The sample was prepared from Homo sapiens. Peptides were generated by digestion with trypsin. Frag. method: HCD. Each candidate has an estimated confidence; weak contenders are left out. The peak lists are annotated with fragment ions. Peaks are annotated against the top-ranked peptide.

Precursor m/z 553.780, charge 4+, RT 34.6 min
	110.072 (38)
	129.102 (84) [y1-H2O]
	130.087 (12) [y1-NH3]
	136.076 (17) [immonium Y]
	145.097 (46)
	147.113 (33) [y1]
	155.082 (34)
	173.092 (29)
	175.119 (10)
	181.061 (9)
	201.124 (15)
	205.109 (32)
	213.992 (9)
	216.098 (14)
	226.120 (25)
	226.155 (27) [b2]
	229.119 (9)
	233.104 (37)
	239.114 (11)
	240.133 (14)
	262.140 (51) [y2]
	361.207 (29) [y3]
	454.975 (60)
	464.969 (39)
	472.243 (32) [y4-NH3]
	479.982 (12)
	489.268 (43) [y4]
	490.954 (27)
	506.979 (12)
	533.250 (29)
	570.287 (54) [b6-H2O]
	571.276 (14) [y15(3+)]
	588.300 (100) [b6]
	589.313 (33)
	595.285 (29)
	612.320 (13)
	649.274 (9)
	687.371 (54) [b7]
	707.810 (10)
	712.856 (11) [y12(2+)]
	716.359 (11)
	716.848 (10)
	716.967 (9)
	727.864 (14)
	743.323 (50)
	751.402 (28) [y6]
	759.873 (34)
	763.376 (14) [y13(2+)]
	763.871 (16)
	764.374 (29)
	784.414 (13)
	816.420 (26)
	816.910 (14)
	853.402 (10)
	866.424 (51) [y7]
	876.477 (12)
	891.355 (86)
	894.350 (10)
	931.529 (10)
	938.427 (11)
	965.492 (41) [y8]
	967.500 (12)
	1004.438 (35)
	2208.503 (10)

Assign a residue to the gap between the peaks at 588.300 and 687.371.
The residue matching the gap of 99.071 is valine (V), residue mass 99.068.

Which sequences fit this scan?
KPSTSSVTSDEKVDYVQVDK
Confidence in the match: 0.99

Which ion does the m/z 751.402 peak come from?
The peak at m/z 751.402 is y6: the last 6 residues (YVQVDK), charge 1+.

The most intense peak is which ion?
Identity of m/z 588.300: b6 - the first 6 residues (KPSTSS), charge 1+.

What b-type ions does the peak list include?
b2, b6 and b7.

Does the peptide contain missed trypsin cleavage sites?
1 missed, following K12.